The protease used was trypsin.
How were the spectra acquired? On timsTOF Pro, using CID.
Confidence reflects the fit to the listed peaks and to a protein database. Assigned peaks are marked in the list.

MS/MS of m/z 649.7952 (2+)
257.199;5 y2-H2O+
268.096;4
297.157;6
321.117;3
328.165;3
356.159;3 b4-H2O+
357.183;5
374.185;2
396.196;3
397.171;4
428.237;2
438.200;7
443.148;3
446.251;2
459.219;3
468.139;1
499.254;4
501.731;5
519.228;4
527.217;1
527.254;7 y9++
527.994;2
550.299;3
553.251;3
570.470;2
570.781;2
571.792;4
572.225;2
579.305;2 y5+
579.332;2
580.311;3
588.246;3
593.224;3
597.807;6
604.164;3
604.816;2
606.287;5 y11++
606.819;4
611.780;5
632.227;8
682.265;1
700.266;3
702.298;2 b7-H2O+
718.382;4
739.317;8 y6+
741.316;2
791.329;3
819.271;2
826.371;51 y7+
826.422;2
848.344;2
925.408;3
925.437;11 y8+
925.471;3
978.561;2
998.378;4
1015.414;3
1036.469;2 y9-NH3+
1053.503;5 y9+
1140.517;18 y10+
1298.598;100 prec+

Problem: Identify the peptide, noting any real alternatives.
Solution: SASQVSC(cam)GSC(cam)KK
Match confidence: near certain
Competing matches: none in contention